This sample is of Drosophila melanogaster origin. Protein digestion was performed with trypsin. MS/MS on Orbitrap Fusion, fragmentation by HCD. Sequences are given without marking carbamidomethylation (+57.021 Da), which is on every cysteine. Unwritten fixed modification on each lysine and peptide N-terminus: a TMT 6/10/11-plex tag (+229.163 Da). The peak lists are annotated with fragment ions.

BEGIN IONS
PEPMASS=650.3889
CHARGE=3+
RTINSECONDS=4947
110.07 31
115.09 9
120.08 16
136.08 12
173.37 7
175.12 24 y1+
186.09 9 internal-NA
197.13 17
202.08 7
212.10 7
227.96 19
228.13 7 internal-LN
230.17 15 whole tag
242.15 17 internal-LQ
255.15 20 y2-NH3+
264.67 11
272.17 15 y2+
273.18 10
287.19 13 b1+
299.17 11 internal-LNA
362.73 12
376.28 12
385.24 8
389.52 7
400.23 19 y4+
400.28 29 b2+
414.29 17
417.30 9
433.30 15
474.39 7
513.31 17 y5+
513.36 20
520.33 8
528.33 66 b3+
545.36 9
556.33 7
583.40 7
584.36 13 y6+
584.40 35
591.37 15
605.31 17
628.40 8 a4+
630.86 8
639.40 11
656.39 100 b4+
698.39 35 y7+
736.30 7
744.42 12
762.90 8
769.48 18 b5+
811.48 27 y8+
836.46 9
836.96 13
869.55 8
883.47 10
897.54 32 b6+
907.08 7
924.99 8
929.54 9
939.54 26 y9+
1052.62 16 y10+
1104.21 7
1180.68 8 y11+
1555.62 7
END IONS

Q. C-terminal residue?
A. Arginine, symbol R.

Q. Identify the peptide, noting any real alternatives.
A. GLQQLQLQLNALGAPR
Confidence in the match: firm

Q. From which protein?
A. Selenoprotein BthD (BthD, Q9VYB0), residues 55 to 70.

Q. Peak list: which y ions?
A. y1, y2, y4, y5, y6, y7, y8, y9, y10 and y11.

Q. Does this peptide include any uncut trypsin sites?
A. Missed sites: 0.